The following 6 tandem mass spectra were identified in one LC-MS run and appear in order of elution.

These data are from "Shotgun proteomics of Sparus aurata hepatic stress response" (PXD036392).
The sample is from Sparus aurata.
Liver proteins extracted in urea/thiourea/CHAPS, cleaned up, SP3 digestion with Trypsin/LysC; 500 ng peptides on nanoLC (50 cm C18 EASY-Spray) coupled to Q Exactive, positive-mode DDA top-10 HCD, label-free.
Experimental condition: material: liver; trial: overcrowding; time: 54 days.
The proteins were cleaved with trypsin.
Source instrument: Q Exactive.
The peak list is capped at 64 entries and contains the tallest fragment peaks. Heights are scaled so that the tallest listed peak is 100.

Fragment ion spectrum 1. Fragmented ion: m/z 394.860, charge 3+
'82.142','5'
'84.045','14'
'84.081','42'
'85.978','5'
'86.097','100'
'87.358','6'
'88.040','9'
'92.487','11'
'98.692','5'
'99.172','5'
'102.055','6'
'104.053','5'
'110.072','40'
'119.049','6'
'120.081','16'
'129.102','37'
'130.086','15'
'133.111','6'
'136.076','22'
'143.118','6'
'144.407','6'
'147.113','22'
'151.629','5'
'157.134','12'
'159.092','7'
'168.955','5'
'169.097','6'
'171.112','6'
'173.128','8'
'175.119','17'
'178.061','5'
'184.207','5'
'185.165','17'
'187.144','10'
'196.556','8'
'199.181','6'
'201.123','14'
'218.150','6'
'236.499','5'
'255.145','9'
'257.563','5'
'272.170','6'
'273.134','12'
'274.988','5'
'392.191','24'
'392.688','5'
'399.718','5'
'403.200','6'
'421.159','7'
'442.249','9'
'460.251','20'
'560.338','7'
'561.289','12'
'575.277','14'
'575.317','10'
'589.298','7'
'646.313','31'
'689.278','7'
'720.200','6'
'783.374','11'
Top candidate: VNWHADTSPR, near certain
Modifications: none
Molecular formula: C51H75N17O16
Cleavages seen: 6 of 9
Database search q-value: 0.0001
Matched peaks: immonium H (110.072), y6 (646.313), y7^2+ (392.191), y4 (460.251), y1 (175.119), y5 (575.277), y7 (783.374), immonium D (88.040), y2-17 (255.145), immonium W (159.092), y2 (272.170)

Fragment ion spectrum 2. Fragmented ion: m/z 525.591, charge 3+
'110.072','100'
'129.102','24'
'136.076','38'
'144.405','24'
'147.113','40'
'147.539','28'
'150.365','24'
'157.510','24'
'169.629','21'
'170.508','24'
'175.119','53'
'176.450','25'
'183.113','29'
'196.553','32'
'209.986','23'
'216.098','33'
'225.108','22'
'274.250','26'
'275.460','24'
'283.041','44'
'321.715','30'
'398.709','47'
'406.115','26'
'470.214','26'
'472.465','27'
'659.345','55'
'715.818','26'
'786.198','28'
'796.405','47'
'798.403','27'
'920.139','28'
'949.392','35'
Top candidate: TNTYDAIHGQAIDR, very likely
Modifications: none
Molecular formula: C66H103N21O24
Cleavages seen: 4 of 13
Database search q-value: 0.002
Matched peaks: immonium H (110.072), y6 (659.345), y1 (175.119), y7 (796.405), y7^2+ (398.709), immonium Y (136.076), b2 (216.098)

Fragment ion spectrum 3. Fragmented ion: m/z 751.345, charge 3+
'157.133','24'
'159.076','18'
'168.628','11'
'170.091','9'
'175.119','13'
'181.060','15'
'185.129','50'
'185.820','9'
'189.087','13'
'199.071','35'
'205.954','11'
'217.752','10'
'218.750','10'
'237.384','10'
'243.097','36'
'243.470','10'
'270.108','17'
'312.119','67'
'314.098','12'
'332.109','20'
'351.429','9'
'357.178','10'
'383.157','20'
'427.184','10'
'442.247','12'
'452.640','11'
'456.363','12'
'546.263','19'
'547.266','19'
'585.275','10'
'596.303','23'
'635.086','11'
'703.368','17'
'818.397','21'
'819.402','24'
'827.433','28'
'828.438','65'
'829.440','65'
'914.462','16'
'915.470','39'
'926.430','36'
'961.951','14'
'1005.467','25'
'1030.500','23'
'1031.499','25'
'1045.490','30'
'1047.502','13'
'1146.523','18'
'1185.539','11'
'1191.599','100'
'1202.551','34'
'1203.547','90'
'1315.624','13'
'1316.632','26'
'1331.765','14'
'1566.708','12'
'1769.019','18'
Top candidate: [Acetyl]-AESASEDDTLPEEEREFKK, very likely
Modifications: acetylation on the N-terminus
Molecular formula: C94H146N24O40
Cleavages seen: 6 of 18
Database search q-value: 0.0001
Matched peaks: y9 (1191.599), b3-18 (312.119), y15^2+ (926.430), b2 (243.097), y17^2+ (1005.467), y9^2+ (596.303), y13^2+ (818.397), b4-18 (383.157), internal SED (332.109), y11^2+ (703.368), y16^2+ (961.951), internal SED-18 (314.098)

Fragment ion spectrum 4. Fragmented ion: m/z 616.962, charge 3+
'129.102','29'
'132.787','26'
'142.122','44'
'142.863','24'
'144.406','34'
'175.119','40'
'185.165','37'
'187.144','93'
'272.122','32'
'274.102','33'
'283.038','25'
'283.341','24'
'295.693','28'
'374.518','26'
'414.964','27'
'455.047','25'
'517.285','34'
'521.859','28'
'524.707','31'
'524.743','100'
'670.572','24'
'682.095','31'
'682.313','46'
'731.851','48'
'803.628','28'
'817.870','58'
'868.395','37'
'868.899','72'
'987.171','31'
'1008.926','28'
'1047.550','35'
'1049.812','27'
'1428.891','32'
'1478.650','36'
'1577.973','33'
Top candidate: LTGDVLSDWTEDEGRR, very likely
Modifications: none
Molecular formula: C77H121N23O30
Cleavages seen: 7 of 15
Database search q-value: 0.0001
Matched peaks: y8^2+ (524.743), a2 (187.144), y15^2+ 13C (868.899), y14^2+ (817.870), y12^2+ (731.851), y11^2+ (682.313), y1 (175.119), y15^2+ (868.395), y4 (517.285), internal TGD (274.102), internal GDV (272.122)

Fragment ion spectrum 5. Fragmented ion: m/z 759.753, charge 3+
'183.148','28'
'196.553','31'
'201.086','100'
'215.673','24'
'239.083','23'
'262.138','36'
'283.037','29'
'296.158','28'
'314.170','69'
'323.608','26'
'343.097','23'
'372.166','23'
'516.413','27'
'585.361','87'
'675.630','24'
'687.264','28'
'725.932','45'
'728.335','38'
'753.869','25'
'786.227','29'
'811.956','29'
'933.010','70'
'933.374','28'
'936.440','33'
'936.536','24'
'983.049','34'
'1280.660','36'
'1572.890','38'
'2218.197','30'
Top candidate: EALVNQGDSLVDRPVVPLLDK, very likely
Modifications: none
Molecular formula: C100H169N27O33
Cleavages seen: 7 of 20
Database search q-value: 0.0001
Matched peaks: b2 (201.086), y5 (585.361), y17^2+ (933.010), b3 (314.170), y13^2+ (725.932), y2 (262.138), y15^2+ (811.956), b3-18 (296.158)

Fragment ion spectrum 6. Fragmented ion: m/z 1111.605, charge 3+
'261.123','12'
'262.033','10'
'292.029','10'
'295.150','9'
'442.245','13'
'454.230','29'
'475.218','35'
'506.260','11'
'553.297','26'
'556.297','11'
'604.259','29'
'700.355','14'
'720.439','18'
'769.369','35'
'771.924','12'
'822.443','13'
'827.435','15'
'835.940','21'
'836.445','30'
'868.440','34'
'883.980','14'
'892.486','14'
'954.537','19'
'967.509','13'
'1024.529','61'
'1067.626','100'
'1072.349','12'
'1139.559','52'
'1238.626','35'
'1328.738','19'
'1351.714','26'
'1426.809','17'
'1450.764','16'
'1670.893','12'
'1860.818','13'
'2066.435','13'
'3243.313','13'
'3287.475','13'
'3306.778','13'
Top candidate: ILVTHGVSFLPYVDEIVVLVDGVVSEVGSYK, near certain
Modifications: none
Molecular formula: C156H246N34O46
Cleavages seen: 16 of 30
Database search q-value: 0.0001
Matched peaks: b10 (1067.626), y10 (1024.529), y11 (1139.559), internal PYVD (475.218), y12 (1238.626), y7 (769.369), y8 (868.440), b15^2+ 13C (836.445), y4 (454.230), internal PYVDE (604.259), y13 (1351.714), y5 (553.297), b15^2+ (835.940), b9 (954.537), b7 (720.439), b13 (1426.809), y14 (1450.764), b16^2+ (892.486), y9 (967.509), b15 (1670.893), internal PY (261.123)